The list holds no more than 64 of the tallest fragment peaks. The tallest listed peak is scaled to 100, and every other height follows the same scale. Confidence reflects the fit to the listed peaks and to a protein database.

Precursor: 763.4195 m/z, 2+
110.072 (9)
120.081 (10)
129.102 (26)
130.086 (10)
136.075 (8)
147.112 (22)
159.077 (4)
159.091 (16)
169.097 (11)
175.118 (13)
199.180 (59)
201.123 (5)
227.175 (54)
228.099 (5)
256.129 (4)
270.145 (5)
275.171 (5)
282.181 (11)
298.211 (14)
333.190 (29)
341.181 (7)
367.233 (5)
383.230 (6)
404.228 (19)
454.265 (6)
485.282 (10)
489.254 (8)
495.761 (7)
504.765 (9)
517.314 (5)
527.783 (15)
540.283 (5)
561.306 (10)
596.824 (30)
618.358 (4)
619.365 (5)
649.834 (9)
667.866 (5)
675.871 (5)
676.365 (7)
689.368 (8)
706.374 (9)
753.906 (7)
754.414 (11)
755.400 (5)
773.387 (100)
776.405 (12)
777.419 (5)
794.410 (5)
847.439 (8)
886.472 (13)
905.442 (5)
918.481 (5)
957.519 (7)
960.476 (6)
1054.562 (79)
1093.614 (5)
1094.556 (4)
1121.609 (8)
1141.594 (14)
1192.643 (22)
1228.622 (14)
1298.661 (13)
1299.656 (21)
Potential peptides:
  LLASSPALPSSGAQAR - firm, 99%
Mods: none | Formula: C65H112N20O22 | Monoisotopic mass: 1524.8260 Da | Precursor mass error: -1.0 ppm | Cleavages seen: 7 of 15 | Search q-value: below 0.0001 | Taxon: Homo sapiens | Order not fixed by the main ion series: P6-A7, P9-A15
Ion assignments:
  159.08 int. AS
  169.10 int. PA
  175.12 y(1)+
  199.18 a(2)+
  227.18 b(2)+
  256.13 int. SPA
  282.18 int. PAL
  298.21 b(3)+
  367.23 b(4)-H2O+
  454.27 b(5)-H2O+
  527.78 y(11)++
  754.41 precursor-H2O++
  773.39 y(8)+
  886.47 y(9)+
  1054.56 y(11)+
  1141.59 y(12)+
  1228.62 y(13)+
  1299.66 y(14)+

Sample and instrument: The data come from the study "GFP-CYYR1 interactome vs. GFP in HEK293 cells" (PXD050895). The analysed material came from Homo sapiens. Experimental condition: strain: HEK293; material: cell lysate; extract: GFP-Trap affinity pull-down. Protease for the digest: trypsin. Peptides were fragmented with HCD and the spectra were recorded on Q Exactive HF-X.